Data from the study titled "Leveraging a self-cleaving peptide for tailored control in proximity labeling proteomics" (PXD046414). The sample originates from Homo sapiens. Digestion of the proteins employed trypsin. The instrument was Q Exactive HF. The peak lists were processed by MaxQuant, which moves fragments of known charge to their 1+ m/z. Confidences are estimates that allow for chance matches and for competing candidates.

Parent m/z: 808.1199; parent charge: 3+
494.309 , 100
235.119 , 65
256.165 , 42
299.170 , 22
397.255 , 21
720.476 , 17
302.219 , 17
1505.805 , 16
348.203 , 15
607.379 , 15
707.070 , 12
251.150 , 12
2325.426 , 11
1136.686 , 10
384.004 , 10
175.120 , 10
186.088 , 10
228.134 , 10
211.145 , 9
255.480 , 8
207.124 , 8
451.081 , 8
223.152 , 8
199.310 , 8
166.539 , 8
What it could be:
1) AALLNAILHSAYSETFLLPHLK (confidence 0.60)
2) something unlisted (confidence 0.40)
Matched peaks: int. NA 186.088, int. PH-CO 207.124, int. LP 211.145, int. LN 228.134, int. PH 235.119, int. LH 251.150, b3 256.165, int. LNA 299.170, int. LPH 348.203, y3 397.255, y4 494.309, y6 720.476, y13 1505.805